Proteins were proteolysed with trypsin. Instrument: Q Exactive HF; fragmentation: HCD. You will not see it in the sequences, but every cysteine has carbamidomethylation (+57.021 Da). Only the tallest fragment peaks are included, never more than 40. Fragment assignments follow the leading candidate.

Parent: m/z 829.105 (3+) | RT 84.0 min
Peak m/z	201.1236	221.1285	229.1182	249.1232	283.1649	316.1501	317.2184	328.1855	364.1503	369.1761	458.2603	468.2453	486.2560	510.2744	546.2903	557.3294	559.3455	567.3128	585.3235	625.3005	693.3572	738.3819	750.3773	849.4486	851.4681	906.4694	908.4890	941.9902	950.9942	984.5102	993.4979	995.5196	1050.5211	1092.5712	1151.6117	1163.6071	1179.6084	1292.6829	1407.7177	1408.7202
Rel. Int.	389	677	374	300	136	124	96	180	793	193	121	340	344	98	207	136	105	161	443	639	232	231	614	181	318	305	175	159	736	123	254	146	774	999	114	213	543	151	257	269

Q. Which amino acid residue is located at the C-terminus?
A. Lysine, symbol K.

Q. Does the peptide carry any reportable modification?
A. Yes. To be listed: deamidation on N1.

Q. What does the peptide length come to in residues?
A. 26 residues in total.

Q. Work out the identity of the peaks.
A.
- y3, 317.22
- y6, 546.29
- y7, 693.36
- y8, 750.38
- y9, 849.45
- y10, 906.47
- y11, 993.50
- y12, 1050.52
- y13, 1163.61
- y20(2+), 950.99
- b2, 229.12
- b3, 328.19
- b5, 486.26
- b6, 585.32
- y20-H2O(2+), 941.99
- b5-H2O, 468.25
- b6-H2O, 567.31
- a2, 201.12
- a5, 458.26
- a6, 557.33
- internal PPAML, 510.27
- internal PPAMLD, 625.30

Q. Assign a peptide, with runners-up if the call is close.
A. {"N[Deamidated]LVSAVPPAMLDLLGSGVGFGGDAVK": "95%"}

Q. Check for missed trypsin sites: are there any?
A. No missed sites.

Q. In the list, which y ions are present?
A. y3, y6, y7, y8, y9, y10, y11, y12, y13 and y20.

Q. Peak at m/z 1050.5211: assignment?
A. The peak at m/z 1050.5211 is y12: the last 12 residues (GSGVGFGGDAVK), charge 1+.

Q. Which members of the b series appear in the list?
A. b2, b3, b5 and b6.